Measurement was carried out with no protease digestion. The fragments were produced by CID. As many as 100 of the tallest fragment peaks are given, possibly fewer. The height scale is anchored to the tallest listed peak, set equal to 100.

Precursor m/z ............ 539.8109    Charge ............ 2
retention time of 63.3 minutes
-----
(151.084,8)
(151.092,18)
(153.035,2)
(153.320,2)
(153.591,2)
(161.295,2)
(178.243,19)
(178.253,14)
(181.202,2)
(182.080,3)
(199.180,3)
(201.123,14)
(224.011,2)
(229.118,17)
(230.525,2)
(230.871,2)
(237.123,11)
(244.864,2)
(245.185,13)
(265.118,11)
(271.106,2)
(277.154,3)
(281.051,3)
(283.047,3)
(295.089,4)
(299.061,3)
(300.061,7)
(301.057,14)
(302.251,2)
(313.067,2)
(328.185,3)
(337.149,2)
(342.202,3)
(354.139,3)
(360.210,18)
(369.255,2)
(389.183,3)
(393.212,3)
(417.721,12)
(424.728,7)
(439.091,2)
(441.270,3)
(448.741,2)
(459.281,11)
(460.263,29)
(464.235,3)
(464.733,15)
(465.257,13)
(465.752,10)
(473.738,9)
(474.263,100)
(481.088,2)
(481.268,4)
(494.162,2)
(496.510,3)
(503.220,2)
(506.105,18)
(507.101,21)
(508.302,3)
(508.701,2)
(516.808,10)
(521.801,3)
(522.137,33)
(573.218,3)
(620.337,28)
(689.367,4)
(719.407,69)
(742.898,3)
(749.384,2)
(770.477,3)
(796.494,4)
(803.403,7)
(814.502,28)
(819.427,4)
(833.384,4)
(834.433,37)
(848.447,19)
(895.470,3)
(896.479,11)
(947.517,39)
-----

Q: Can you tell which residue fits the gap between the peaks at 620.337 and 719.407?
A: Observed 99.070, residue mass 99.068, matched to valine (V).

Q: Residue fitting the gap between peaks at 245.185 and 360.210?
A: The interval measures 115.025 and matches aspartate (D), residue mass 115.027.

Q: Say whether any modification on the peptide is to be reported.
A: The answer is no.

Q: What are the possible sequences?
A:
  TYKQVVDLI [0.99]

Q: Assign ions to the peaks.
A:
201.12 → internal DL-CO
229.12 → internal DL
237.12 → a(2)
245.19 → y(2)
265.12 → b(2)
328.19 → internal VDL
342.20 → y(3)-H2O
360.21 → y(3)
393.21 → b(3)
417.72 → b(7)++
441.27 → y(4)-H2O
459.28 → y(4)
465.26 → b(8)-H2O++
465.75 → b(8)-NH3++
474.26 → b(8)++
620.34 → b(5)
719.41 → b(6)
796.49 → y(7)-H2O
814.50 → y(7)
834.43 → b(7)
947.52 → b(8)

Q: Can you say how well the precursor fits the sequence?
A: m/z (calc) = 539.8108; error = +0.2 ppm.

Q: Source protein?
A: Cytohesin-interacting protein (CYTIP, O60759), residues 143 to 151.

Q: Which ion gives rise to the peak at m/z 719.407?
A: Peak m/z 719.407 -> b(6): the first 6 residues (TYKQVV), charge 1+.

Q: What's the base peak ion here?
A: The m/z 474.263 peak is b(8)++, meaning the first 8 residues (TYKQVVDL), charge 2+.